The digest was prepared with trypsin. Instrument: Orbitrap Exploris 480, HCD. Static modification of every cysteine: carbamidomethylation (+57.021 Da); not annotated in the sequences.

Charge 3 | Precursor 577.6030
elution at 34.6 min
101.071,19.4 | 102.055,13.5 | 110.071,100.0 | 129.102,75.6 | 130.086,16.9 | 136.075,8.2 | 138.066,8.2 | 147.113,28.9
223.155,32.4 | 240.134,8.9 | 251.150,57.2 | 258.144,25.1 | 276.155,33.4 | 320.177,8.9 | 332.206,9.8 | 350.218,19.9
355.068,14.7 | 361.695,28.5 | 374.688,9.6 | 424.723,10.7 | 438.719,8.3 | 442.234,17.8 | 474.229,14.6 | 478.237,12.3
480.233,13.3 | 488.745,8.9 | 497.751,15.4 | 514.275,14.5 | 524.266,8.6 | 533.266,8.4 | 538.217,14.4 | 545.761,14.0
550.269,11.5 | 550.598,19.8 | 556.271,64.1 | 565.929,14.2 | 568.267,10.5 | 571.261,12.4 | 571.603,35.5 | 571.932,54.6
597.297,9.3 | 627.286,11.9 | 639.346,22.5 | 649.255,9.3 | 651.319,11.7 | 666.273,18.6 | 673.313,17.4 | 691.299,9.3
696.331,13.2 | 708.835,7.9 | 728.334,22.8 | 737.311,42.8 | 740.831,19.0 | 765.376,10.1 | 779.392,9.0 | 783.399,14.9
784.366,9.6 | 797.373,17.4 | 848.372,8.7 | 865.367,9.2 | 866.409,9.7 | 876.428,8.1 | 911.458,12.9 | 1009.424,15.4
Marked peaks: y1 +K = 147.11; y2 +E = 276.16; y4 +M[+15.9949]D = 538.22; y5 +Q = 666.27; y6 +A = 737.31; y7 +Q = 865.37; y9 +GS = 1009.42; y12^2+ +KED = 691.30; y13^2+ +V = 740.83; y14^2+ +L = 797.37; b2 +HL = 251.15; b3 +V = 350.22; b6^2+ +KED = 361.70; b9^2+ +GSQ = 497.75; b10^2+ +A = 533.27; b11^2+ +Q = 597.30; b13^2+ +M[+15.9949]D = 728.33; y1-18 = 129.10; y1-17 = 130.09; y2-18 = 258.14; y5-17 = 649.26; y6-64 = 673.31; y13-64^2+ = 708.84; y14-64^2+ = 765.38; b3-18 = 332.21; b9-18^2+ = 488.75; b10-18^2+ = 524.27; a2 = 223.16; parent-64^3+ = 556.27; parent-18^3+ = 571.60; parent-17^3+ = 571.93; immonium Q = 101.07; immonium E = 102.06; immonium H = 110.07
Best candidate: HLVKEDGSQAQM[+15.9949]DEK - 0.99
Mods: oxidation on M12
Elemental formula: C70H115N21O28S
Intensity explained: 71%
Bonds covered: 10 of 14
Neutral mass: 1729.787 Da
Stretches of unproven order: K4-D6, G7-S8, M12-D13